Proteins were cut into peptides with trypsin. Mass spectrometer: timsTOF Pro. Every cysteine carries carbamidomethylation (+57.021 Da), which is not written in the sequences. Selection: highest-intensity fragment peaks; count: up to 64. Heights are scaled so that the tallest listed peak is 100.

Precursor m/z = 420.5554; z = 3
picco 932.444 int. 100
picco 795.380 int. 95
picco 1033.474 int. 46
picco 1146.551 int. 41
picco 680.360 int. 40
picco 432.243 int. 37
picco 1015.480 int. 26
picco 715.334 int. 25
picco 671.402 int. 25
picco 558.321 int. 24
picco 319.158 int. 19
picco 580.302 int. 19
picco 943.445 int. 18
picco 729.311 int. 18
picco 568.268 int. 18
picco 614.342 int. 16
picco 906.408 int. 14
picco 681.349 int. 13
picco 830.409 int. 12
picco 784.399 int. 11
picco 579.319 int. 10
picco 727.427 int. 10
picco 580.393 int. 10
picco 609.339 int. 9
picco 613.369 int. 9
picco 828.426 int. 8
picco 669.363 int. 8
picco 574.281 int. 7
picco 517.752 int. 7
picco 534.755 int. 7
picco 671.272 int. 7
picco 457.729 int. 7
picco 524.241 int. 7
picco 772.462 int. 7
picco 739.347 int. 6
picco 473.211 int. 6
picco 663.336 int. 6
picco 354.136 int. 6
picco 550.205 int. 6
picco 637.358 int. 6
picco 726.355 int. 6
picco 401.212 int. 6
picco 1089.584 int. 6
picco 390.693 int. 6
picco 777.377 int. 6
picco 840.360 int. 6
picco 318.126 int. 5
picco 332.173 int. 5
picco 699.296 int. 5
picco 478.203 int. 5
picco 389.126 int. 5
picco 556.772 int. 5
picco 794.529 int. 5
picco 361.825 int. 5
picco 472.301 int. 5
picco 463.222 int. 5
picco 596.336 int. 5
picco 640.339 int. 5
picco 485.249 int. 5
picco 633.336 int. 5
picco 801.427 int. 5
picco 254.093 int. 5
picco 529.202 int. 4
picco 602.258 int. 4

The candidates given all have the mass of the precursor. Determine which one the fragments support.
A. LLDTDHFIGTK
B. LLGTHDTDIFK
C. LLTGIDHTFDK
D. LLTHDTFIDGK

LLTHDTFIDGK, listed as D. Matched ions (b and y): 0 for A, 0 for B, 1 for C and 9 for D.

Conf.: confident, 99%
Assigned peaks: 319.158 -> y_3, 432.243 -> y_4, 579.319 -> y_5, 680.360 -> y_6, 795.380 -> y_7, 932.444 -> y_8, 1033.474 -> y_9, 1146.551 -> y_10, 580.302 -> b_5, 681.349 -> b_6, 828.426 -> b_7, 777.377 -> y_7-H2O, 457.729 -> y_8-H2O++, 1015.480 -> y_9-H2O, 663.336 -> b_6-H2O, 332.173 -> b_6-H2O++, 354.136 -> int. THD